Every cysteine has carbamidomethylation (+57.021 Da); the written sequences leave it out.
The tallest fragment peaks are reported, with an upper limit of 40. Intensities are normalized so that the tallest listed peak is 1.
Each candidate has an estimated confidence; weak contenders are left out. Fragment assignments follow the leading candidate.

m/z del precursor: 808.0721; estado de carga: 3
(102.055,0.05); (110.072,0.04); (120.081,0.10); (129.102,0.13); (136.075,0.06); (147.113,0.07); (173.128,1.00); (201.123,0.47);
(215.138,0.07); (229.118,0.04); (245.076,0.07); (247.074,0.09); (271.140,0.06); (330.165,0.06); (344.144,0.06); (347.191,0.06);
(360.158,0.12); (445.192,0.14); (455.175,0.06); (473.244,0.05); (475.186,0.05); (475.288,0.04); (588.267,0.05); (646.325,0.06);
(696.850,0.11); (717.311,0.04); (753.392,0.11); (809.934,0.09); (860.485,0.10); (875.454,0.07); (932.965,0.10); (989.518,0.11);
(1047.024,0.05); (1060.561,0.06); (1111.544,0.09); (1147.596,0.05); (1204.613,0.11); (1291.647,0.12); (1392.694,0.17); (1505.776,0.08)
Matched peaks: y1 +K (147.113), y3 +AE (347.191), y4 +K (475.288), y8 (860.485), y9 +E (989.518), y10 +A (1060.561), y11 +S (1147.596), y12 +G (1204.613), y13 +S (1291.647), y13++ (646.325), y14 +T (1392.694), y14++ (696.850), y15 +L (1505.776), y15++ (753.392), y16++ +L (809.934), y17++ +M (875.454), y18++ +D (932.965), y20++ +DI (1047.024), y21++ +E (1111.544), b2 +SL (201.123), b3 +E (330.165), b4 +D (445.192), y1-H2O (129.102), a2 (173.128), internal LT (215.138), internal DI (229.118), internal ED (245.076), internal DM (247.074), internal DID (344.144), internal IDM (360.158), internal IDML (473.244), internal DIDM (475.186), imm(E) (102.055)
Peptide call: SLEDIDMLLTSGSAEGSLQKAEK
How sure: almost certain
Other possibilities: nothing close
Modified residues: none
Monoisotopic mass: 2421.1945 Da
Intensity explained: 91%
Bonds covered: 17 of 22

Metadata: Sampled organism(s): Homo sapiens. The sample: material: ejaculated spermatozoa. For digestion, trypsin was used. Fragmentation by HCD.